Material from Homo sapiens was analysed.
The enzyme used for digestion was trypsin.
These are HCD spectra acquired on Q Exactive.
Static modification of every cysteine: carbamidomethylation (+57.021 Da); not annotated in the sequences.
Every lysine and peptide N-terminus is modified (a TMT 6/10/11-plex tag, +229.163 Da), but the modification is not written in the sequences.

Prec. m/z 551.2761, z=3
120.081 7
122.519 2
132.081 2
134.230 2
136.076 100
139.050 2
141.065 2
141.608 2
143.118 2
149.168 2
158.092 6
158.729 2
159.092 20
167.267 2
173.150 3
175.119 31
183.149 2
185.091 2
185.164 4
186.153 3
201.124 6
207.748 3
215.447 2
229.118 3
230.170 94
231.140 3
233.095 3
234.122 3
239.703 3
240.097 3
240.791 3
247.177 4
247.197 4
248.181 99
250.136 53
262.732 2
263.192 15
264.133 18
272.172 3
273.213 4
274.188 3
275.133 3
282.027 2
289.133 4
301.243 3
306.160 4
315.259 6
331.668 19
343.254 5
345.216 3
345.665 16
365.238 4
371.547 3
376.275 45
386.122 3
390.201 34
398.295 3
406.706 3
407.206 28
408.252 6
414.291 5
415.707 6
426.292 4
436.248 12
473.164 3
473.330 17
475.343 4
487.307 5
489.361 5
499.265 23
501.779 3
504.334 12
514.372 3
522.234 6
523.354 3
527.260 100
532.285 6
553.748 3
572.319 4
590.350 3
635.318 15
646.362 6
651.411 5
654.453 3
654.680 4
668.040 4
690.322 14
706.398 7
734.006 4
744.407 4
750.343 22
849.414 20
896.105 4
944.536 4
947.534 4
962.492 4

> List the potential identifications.
CHYLVDLDTMR
Match probability: 0.99

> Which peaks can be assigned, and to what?
| m/z | ion |
|---|---|
| 136.076 | Imm-Y |
| 158.092 | y1-NH3 |
| 175.119 | y1 |
| 201.124 | int. DL-CO |
| 229.118 | int. DL |
| 230.170 | cleaved tag |
| 233.095 | int. TM |
| 264.133 | b2(2+) |
| 289.133 | y2-NH3 |
| 306.160 | y2 |
| 345.665 | b3(2+) |
| 390.201 | b1 |
| 407.206 | y3 |
| 499.265 | a2 |
| 522.234 | y4 |
| 527.260 | b2 |
| 635.318 | y5 |
| 690.322 | b3 |
| 750.343 | y6 |
| 849.414 | y7 |
| 962.492 | y8 |

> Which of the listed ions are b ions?
b1, b2 and b3.

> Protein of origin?
Alpha-1,2-mannosyltransferase ALG9 (ALG9, Q9H6U8), residues 533 to 543.

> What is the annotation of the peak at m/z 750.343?
The signal at m/z 750.343 corresponds to y6, namely the last 6 residues (DLDTMR), charge 1+.